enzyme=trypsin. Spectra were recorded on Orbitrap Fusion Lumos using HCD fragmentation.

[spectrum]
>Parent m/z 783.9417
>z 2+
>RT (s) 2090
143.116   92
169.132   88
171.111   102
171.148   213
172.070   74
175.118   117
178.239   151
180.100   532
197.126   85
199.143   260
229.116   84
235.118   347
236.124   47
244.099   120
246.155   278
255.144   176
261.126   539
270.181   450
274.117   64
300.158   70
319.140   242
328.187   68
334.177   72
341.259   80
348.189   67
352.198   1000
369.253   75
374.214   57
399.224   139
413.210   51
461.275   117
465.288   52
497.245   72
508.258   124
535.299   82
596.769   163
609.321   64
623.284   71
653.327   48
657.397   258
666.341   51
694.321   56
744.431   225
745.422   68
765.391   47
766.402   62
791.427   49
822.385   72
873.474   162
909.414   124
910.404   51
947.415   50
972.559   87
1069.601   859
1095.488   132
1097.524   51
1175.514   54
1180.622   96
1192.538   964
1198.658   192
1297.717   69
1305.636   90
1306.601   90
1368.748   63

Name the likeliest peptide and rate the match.
VVAVEPVESPVLSGGK
Chance of being right: 99%

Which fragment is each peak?
171.148 is a2, 199.143 is b2, 270.181 is b3, 300.158 is int AVE, 341.259 is a4, 348.189 is y4, 369.253 is b4, 399.224 is int VAVE, 461.275 is y5, 535.299 is y11 2+, 657.397 is y7, 744.431 is y8, 873.474 is y9, 972.559 is y10, 1069.601 is y11, 1180.622 is y12-H2O, 1198.658 is y12, 1297.717 is y13, 1368.748 is y14